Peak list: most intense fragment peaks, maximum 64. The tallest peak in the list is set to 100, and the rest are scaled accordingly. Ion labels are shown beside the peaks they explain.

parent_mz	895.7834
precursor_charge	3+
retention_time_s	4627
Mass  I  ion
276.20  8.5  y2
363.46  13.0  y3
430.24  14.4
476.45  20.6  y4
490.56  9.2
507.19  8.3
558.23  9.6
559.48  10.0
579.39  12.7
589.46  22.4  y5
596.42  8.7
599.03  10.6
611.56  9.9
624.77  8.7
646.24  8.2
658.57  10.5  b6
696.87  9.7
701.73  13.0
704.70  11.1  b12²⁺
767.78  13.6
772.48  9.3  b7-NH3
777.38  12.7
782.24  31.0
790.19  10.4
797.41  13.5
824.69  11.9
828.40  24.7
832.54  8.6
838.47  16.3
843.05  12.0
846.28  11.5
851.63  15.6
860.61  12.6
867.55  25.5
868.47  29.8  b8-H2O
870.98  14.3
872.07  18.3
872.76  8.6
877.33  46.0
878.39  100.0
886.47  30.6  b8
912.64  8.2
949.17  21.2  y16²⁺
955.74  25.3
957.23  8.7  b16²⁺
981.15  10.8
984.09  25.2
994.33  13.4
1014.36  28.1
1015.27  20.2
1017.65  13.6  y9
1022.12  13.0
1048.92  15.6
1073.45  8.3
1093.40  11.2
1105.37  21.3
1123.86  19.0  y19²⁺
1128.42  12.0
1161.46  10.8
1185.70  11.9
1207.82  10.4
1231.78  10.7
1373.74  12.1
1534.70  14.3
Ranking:
1. NILVAFMPWN(deam)GYNFEDAILISEK	60%
2. NILVAFMPWNGYN(deam)FEDAILISEK	10%
3. something else	30%

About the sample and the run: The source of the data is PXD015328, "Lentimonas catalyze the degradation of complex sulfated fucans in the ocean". Digest: trypsin. Instrument and fragmentation method: LTQ Orbitrap, CID. Low-resolution MS/MS; allow 0.5 m/z on fragment masses.